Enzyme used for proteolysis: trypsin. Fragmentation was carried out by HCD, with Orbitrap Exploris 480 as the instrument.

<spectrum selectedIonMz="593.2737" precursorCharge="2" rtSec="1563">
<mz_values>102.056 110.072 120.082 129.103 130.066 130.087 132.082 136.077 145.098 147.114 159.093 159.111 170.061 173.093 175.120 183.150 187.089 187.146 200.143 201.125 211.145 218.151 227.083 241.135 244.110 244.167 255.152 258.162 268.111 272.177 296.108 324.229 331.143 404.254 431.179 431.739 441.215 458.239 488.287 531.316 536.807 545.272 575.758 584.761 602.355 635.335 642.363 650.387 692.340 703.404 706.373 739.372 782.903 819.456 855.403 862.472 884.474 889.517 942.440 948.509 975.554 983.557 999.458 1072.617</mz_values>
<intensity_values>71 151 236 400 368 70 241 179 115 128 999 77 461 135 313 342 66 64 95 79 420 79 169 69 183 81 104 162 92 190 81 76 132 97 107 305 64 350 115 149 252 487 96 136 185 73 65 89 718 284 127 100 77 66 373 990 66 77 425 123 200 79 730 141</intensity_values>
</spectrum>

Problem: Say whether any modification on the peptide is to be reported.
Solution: No, none.

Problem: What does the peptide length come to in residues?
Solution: Residues: 10.

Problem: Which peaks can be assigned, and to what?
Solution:
Imm-F: 120.082
Imm-Y: 136.077
Imm-W: 159.093
y1: 175.120
b2: 244.110
b3: 331.143
y4-NH3: 441.215
y4: 458.239
y5: 545.272
precursor-NH3^2: 584.761
y6: 692.340
y7: 855.403
y8: 942.440
y9: 999.458

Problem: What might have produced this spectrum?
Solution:
#1 WGSYFSPADR (high)

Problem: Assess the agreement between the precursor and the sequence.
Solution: That is an error of +6.6 ppm, since the calculated m/z is 593.2698.